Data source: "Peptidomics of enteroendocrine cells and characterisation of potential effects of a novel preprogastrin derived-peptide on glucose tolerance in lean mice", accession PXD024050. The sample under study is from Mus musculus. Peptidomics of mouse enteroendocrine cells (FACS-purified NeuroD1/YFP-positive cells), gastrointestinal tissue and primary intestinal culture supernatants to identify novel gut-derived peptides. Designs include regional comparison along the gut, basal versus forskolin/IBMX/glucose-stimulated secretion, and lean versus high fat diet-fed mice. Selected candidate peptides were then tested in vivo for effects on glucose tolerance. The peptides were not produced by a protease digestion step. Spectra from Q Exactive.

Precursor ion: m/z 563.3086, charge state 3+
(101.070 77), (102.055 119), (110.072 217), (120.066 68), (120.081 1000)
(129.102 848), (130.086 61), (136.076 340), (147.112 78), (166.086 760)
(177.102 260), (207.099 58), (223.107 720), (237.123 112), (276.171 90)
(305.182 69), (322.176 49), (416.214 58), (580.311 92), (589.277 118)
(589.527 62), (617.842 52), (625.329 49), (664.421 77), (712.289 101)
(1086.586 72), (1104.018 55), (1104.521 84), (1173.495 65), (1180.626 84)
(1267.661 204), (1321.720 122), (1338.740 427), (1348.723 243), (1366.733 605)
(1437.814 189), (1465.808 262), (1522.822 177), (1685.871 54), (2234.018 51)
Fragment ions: 166.086 y(1) +F, 223.107 y(2) +G, 322.176 y(3) +V, 276.171 b(2) +FK, 664.421 b(5) +KFI, 1180.626 b(10), 1267.661 b(11) +S, 1366.733 b(12) +V, 1465.808 b(13) +V, 1522.822 b(14) +G, 625.329 b(11)-H2O 2+, 1348.723 b(12)-H2O, 1338.740 a(12), 1437.814 a(13), 120.081 Imm-F
Leading candidate: FKKFISDKDASVVGF (prob. 98%)
Molecular formula: C80H122N18O22
Monoisotopic mass: 1686.8981 Da
Precursor mass error: +3.5 ppm
Intensity explained: 60%
Backbone bonds with an ion: 7 of 14
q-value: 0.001
From protein: Protein disulfide-isomerase A3 (Pdia3, P27773)
Taxon: Mus musculus
Measured neutral mass: 1686.904 Da